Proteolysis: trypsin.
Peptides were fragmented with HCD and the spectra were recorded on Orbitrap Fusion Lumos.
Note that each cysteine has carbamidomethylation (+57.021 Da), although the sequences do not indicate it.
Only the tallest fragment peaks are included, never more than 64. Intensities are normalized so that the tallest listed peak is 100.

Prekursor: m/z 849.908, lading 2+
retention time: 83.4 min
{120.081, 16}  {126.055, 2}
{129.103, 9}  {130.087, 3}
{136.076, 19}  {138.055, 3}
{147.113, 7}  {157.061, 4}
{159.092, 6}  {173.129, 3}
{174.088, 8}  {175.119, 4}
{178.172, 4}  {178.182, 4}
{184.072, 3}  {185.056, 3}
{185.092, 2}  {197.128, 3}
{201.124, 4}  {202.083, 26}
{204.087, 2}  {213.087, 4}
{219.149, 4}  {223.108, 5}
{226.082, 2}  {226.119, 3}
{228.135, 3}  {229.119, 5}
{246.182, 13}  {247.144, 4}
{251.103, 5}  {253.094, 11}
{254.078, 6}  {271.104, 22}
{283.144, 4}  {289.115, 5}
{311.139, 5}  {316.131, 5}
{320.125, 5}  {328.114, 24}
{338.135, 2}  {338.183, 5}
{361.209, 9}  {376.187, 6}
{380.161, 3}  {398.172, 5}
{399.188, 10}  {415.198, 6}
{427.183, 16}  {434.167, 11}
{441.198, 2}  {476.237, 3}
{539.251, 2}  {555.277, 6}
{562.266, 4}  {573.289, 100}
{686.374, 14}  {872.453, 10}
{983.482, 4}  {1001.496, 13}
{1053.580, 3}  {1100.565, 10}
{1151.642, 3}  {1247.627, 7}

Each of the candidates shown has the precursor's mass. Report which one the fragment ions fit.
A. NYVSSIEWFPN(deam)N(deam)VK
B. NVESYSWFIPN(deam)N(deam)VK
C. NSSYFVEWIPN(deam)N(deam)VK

Option C. Series b and y, matched ions: 5 for A, 6 for B and 12 for C.

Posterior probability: 0.99
Explained peaks: imm F = 120.081, y1-H2O+ = 129.103, y1-NH3+ = 130.087, imm Y = 136.076, y1+ = 147.113, imm W = 159.092, a2+ = 174.088, b2-H2O+ = 184.072, b2-NH3+ = 185.056, internal-PN(deam)-CO = 185.092, internal-VE-CO = 201.124, b2+ = 202.083, internal-PN(deam) = 213.087, internal-FV-CO = 219.149, internal-SY-CO = 223.108, internal-VE = 229.119, y2+ = 246.182, internal-FV = 247.144, internal-SY = 251.103, b3-H2O+ = 271.104, internal-YF-CO = 283.144, b3+ = 289.115, internal-YF = 311.139, internal-EW = 316.131, internal-SSY-H2O = 320.125, internal-PN(deam)N(deam) = 328.114, internal-SSY = 338.135, y3+ = 361.209, internal-FVE = 376.187, internal-SYF-H2O = 380.161, internal-SYF = 398.172, internal-VEW = 415.198, internal-PN(deam)N(deam)V = 427.183, b4-H2O+ = 434.167, internal-IPN(deam)N(deam) = 441.198, y4+ = 476.237, internal-YFVE = 539.251, internal-FVEW = 562.266, y5+ = 573.289, y6+ = 686.374, y7+ = 872.453, y8-H2O+ = 983.482, y8+ = 1001.496, y9+ = 1100.565, y10+ = 1247.627